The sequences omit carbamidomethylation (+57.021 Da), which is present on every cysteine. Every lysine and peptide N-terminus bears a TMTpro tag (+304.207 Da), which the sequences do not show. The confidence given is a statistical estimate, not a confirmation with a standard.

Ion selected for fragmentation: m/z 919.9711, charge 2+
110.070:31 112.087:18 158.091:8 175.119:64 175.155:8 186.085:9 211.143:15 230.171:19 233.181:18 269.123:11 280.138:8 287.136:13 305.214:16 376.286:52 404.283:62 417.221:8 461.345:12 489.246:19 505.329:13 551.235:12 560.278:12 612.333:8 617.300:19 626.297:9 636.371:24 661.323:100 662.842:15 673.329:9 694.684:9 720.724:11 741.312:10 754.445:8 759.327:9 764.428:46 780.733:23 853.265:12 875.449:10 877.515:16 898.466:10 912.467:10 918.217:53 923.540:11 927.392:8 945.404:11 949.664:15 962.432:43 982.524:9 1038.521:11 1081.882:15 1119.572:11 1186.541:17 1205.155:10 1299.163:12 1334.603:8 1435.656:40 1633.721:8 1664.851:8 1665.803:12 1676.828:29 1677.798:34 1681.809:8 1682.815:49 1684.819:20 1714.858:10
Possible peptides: {"VTMQIWDTAGQER": 0.99}
Calculated mass: 1837.9317 Da
Mass error: -2.2 ppm
Intensity explained: 48%
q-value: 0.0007
Neutral mass: 1837.928 Da
Peptide ends: one end was not made by the enzyme
Stretches of unproven order: W6-D7, G10-E12
Peak labels: 175.119 [y1 +R]; 489.246 [y4 +GQE]; 560.278 [y5 +A]; 661.323 [y6 +T]; 962.432 [y8 +WD]; 1334.603 [y11 +MQI]; 1435.656 [y12 +T]; 404.283 [b1 +V]; 505.329 [b2 +T]; 636.371 [b3 +M]; 764.428 [b4 +Q]; 877.515 [b5 +I]; 158.091 [y1-NH3]; 287.136 [y2-NH3]; 759.327 [y7-NH3]; 945.404 [y8-NH3]; 1186.541 [y10-NH3]; 376.286 [a1]; 186.085 [int(GQ)]; 112.087 [R-NH3 immonium]; 305.214 [whole tag]

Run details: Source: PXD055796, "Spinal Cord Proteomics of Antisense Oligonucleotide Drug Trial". The sample analysed here came from Homo sapiens. Recorded for this sample: run type: fraction series; material: spinal cord tissue; extract: high-pH reversed-phase peptide fraction; fraction: 86. Proteins were proteolysed with trypsin. Setup: Orbitrap Astral, HCD.